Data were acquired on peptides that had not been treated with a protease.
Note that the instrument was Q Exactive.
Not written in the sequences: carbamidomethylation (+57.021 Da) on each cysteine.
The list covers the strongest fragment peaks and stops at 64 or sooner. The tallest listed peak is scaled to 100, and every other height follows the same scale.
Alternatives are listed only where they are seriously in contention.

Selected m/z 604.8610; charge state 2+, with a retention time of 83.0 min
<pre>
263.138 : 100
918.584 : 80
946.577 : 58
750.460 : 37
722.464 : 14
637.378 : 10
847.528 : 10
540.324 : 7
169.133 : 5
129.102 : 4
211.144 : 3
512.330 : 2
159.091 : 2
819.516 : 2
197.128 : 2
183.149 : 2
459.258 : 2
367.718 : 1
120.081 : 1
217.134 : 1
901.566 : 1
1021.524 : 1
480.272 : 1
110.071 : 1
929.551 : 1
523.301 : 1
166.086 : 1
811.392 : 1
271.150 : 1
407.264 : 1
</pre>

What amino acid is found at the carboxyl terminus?
Residue: phenylalanine (F).

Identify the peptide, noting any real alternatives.
NRVGLPLPVPF
Certainty: confident

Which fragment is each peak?
166.086 y1
263.138 y2
459.258 y4
271.150 b2
540.324 b5
637.378 b6
750.460 b7
946.577 b9
523.301 b5-NH3
929.551 b9-NH3
512.330 a5
722.464 a7
918.584 a9
169.133 internal-PV-CO
183.149 internal-LP-CO
197.128 internal-PV
211.144 internal-LP
407.264 internal-PLPV
120.081 Imm-F

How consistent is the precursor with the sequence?
Using the theoretical m/z of 604.8611, one obtains an error of -0.2 ppm.